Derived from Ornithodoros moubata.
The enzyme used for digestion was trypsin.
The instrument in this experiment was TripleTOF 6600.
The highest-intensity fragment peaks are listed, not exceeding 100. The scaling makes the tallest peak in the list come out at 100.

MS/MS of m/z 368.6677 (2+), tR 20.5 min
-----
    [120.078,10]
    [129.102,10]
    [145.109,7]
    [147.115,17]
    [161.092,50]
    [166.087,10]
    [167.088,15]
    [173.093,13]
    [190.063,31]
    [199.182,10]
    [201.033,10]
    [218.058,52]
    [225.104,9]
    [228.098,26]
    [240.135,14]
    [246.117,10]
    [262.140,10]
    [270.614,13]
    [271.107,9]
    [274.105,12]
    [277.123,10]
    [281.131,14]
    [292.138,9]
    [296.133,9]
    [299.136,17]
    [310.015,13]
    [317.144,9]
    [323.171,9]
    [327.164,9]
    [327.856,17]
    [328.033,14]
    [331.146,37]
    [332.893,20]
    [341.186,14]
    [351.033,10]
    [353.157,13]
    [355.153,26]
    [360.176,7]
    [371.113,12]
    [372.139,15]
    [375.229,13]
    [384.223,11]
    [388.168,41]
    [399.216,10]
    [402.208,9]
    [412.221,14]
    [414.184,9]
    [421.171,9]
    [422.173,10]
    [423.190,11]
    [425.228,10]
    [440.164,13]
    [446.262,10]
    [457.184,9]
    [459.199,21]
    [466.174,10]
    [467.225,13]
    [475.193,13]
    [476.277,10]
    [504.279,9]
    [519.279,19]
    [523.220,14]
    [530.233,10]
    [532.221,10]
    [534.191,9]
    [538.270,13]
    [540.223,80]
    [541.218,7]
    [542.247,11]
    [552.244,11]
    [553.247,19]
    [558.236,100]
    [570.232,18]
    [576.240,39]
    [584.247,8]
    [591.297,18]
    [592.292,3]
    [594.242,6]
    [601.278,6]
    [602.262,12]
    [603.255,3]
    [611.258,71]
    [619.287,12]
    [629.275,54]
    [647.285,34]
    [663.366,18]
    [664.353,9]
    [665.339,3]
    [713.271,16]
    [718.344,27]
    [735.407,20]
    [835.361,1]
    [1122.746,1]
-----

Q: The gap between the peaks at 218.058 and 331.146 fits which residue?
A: The gap equals 113.088 and corresponds to leucine or isoleucine (L/I), which has a residue mass of 113.084.

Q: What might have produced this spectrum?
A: GC[Carbamidomethyl]LGSTAA [0.98]

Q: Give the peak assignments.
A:
| m/z | ion |
|---|---|
| 161.092 | y_2 |
| 262.140 | y_3 |
| 519.279 | y_6 |
| 218.058 | b_2 |
| 331.146 | b_3 |
| 388.168 | b_4 |
| 475.193 | b_5 |
| 576.240 | b_6 |
| 647.285 | b_7 |
| 457.184 | b_5-H2O |
| 558.236 | b_6-H2O |
| 629.275 | b_7-H2O |
| 190.063 | a_2 |
| 619.287 | a_7 |
| 317.144 | int. GSTA |